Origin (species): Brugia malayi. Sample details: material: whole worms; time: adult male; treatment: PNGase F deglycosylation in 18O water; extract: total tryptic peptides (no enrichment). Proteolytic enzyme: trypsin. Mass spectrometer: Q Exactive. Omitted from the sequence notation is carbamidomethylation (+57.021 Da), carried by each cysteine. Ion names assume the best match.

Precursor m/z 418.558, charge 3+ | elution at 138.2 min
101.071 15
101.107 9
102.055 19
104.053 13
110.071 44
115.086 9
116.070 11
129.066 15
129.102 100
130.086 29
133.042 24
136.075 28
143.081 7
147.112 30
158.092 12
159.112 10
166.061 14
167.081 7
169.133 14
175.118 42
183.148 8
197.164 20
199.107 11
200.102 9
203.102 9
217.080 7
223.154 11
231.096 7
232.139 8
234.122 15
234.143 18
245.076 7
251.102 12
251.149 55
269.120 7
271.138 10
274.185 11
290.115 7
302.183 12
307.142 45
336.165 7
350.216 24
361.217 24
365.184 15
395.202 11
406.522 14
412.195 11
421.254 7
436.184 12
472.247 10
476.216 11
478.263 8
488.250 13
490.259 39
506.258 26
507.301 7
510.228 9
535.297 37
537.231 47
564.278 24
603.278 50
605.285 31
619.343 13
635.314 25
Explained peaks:
  147.112 y1 +K
  234.143 y2 +S
  365.184 y3 +M
  564.278 y5 +AQ
  635.314 y6 +A
  506.258 b4
  619.343 b5 +L
  129.102 y1-H2O
  130.086 y1-NH3
  476.216 y4-NH3
  488.250 b4-H2O
  101.107 a1
  478.263 a4
  271.138 int(AAQ)
  101.071 immonium Q
  104.053 immonium M
  136.075 immonium Y
Sequences that fit:
#1 KVDYLAAQMSK - 99%
Elemental formula: C55H92N14O17S | Calculated monoisotopic mass: 1252.6486 Da | Intensity explained: 32% | Residues the ladder does not order: K1-Y4, A7-Q8
Further peaks fit a co-eluting peptide: LHVANIDESVR (3+), giving y1 175.118, b2 251.149, y2 274.185, b3 350.216, y3 361.217, b4 421.254, y4 490.259, b5 535.297, y5 605.285